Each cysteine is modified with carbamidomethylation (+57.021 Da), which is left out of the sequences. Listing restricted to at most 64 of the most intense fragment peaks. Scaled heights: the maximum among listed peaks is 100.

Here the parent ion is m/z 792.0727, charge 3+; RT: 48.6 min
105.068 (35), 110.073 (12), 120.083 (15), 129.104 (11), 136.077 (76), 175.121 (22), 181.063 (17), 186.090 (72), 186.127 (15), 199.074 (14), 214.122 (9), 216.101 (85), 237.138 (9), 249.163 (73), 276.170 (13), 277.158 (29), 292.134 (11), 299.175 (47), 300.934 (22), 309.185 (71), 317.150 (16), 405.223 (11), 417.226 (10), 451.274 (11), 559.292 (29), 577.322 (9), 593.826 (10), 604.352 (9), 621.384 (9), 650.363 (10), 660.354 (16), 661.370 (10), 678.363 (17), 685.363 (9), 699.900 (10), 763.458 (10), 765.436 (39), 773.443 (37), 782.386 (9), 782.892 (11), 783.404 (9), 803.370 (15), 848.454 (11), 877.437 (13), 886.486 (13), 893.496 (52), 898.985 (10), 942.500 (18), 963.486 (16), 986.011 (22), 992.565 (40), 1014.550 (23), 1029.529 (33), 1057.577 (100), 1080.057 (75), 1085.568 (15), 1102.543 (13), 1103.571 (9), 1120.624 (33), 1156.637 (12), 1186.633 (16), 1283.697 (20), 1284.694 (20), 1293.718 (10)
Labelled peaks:
175.121  y1 +R
604.352  y6
1057.577  y10
1156.637  y11 +V
1293.718  y12 +H
848.454  y16++
898.985  y17++ +T
942.500  y18++ +S
986.011  y19++ +S
1029.529  y20++ +S
1080.057  y21++ +T
216.101  b2 +SQ
317.150  b3 +T
783.404  y15-NH3++
199.074  b2-NH3
299.175  int(NLA)
110.073  H immonium
Candidates, best first: {"SQTSSSTLSAMHVPENLATSAVR": "90%"}
Chemical formula: C97H164N30O37S
Matched intensity: 33%
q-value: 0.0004
From protein: Cysteine desulfurase family protein (RAK27_16265, A0AAW9JX89)
Residues: 327-349
Species: Carnobacterium maltaromaticum
Measured neutral mass: 2373.196 Da
Residues the ladder does not order: S1-Q2, L8-M11, P14-L17, A18-V22

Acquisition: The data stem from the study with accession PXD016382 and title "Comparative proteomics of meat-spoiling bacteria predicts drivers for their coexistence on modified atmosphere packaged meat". The protein sample was treated with trypsin for digestion. Instrument used: Q Exactive HF-X. Fragmentation used: HCD.